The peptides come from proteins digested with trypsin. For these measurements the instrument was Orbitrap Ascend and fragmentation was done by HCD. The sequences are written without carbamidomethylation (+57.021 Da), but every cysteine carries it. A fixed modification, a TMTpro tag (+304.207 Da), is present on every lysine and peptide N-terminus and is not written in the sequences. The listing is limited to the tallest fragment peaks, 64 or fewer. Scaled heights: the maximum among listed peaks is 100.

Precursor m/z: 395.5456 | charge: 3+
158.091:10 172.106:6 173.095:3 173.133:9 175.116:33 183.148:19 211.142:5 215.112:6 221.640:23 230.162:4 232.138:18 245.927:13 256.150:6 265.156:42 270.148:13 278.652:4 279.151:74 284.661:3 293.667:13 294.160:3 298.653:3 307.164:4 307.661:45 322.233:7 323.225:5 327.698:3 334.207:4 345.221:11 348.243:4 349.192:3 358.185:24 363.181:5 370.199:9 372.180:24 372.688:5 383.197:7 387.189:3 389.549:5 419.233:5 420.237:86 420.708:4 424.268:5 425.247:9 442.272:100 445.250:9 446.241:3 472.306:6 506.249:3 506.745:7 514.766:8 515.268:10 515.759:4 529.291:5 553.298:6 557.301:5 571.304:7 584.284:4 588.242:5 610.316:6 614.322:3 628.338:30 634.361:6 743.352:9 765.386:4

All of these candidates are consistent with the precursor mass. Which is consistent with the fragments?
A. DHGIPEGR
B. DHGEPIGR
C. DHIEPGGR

B
The counts of b and y ions that match are 10 for A, 16 for B and 8 for C.

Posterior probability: 0.99
Ions assigned:
158.091: y1-NH3
175.116: y1
183.148: int PI-CO
211.142: int PI
215.112: y2-NH3
221.640: y4++
232.138: y2
270.148: b2-H2O++
279.151: b2++
298.653: b3-H2O++
307.661: b3++
345.221: y3
363.181: b4-H2O++
372.180: b4++
383.197: y7++
420.237: b1
420.708: b5++
425.247: y4-NH3
442.272: y4
529.291: a2
553.298: y5-H2O
557.301: b2
571.304: y5
610.316: y6-H2O
614.322: b3
628.338: y6
743.352: b4
765.386: y7